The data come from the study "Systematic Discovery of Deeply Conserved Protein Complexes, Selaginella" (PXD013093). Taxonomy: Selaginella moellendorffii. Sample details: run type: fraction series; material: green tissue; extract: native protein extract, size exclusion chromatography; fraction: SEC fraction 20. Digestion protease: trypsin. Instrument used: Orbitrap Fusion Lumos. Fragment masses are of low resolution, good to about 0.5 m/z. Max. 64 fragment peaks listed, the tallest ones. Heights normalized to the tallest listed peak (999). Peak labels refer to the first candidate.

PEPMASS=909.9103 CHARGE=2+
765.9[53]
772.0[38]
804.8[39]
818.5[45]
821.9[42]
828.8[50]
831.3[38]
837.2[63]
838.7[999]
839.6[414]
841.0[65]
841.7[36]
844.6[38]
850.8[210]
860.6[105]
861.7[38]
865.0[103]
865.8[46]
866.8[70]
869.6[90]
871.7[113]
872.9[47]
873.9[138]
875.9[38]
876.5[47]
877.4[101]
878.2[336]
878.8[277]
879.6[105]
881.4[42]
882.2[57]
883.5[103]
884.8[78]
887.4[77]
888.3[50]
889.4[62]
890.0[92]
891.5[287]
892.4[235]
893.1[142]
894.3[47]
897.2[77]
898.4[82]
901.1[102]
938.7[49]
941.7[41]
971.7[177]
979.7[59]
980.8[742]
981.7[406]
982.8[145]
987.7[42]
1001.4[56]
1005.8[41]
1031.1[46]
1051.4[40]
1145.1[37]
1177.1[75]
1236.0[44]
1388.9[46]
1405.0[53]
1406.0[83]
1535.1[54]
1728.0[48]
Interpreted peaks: 883.5 = b8-H2O, 901.1 = p-H2O^2
Best match: FHEGLTESQM[Oxidation]IDHMK
Conf.: 60%
Lower-ranked matches: FHEGLTESQMIDHM[Oxidation]K (30%)
Precursor neutral mass: 1817.806 Da